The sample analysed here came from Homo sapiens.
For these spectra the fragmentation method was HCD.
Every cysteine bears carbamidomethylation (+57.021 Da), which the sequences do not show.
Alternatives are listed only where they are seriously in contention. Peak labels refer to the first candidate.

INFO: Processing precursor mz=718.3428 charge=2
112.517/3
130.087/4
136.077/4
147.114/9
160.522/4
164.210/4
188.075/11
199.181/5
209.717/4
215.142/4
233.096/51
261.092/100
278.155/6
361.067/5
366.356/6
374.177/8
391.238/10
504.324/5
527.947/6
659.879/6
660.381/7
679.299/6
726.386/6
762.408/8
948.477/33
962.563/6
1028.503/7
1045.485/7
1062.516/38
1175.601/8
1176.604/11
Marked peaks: y1 +K 147.114 | y2 +M 278.155 | y3 +L 391.238 | y4 +I 504.324 | y6 +EE 762.408 | y8 +GE 948.477 | y9 +N 1062.516 | y10 +I 1175.601 | b2 +ME 261.092 | b3 +I 374.177 | y1-NH3 130.087 | y9-NH3 1045.485 | a2 233.096
Match: MEINGEEEILMK, probability 90%
Mass error: -1.7 ppm; Bonds covered: 8 of 11